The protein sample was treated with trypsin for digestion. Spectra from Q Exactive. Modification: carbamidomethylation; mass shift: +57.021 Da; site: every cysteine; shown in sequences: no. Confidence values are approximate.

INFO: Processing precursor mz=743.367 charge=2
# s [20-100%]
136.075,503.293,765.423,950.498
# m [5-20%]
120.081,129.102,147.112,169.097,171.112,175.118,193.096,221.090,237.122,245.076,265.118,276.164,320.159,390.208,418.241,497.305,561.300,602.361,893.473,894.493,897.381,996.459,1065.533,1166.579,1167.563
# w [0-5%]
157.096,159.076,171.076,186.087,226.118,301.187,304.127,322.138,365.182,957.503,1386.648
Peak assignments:
  129.102 a2
  136.075 imm Y
  157.096 b2
  175.118 y1
  186.087 internal GQ
  193.096 internal GY-CO
  221.090 internal GY
  237.122 internal YT-CO
  265.118 internal YT
  276.164 y2
  304.127 internal GYT-H2O
  320.159 b3
  322.138 internal GYT
  390.208 y3
  503.293 y4
  602.361 y5
  765.423 y6
  893.473 y7
  950.498 y8
  1065.533 y9
  1166.579 y10
  1386.648 y12
Peptide: VGYTDGQYVLNTR
Certainty: 99%
Theoretical neutral mass: 1484.7260 Da
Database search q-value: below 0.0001
Precursor neutral mass: 1484.719 Da
Order not shown by the fragments: none